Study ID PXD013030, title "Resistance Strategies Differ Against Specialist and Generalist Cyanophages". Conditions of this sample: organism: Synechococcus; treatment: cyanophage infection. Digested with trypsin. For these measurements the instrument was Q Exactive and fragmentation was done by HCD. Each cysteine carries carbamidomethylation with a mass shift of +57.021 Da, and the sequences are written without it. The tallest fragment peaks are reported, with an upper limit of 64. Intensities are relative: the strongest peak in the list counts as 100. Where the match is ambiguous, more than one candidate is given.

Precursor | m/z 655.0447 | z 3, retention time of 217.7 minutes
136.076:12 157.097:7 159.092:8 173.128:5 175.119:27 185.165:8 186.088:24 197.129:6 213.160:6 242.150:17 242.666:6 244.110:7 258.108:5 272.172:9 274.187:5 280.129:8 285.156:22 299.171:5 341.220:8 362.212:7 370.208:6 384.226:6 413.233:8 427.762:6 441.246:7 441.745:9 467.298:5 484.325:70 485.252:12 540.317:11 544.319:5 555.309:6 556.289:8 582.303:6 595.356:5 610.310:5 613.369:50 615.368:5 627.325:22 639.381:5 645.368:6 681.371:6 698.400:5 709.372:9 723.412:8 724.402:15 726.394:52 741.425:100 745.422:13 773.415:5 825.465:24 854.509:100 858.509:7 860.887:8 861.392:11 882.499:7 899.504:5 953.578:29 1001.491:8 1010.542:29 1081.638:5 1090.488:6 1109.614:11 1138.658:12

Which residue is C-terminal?
The residue is arginine (R).

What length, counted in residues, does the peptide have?
The peptide has 18 residues.

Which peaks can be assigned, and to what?
175.119 = y(1), 274.187 = y(2), 484.325 = y(4), 242.666 = y(4)(2+), 613.369 = y(5), 741.425 = y(6), 854.509 = y(7), 427.762 = y(7)(2+), 953.578 = y(8), 1081.638 = y(9), 1138.658 = y(10), 244.110 = b(2), 485.252 = b(4), 556.289 = b(5), 627.325 = b(6), 726.394 = b(7), 825.465 = b(8), 1010.542 = b(10), 1109.614 = b(11), 467.298 = y(4)-NH3, 595.356 = y(5)-H2O, 723.412 = y(6)-H2O, 724.402 = y(6)-NH3, 362.212 = y(6)-H2O(2+), 709.372 = b(7)-NH3, 698.400 = a(7), 157.097 = internal VG, 185.165 = internal VL-CO, 186.088 = internal GQ, 213.160 = internal VL, 242.150 = internal LQ, 258.108 = internal QE, 285.156 = internal VGQ, 299.171 = internal GLQ, 341.220 = internal QVL, 370.208 = internal GLQA, 384.226 = internal LQAA, 159.092 = imm. W

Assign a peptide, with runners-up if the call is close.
{"WGLQAAVVGQVLQEPLVR": "99%"}

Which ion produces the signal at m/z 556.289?
The ion b(5) accounts for m/z 556.289: the first 5 residues (WGLQA), charge 1+.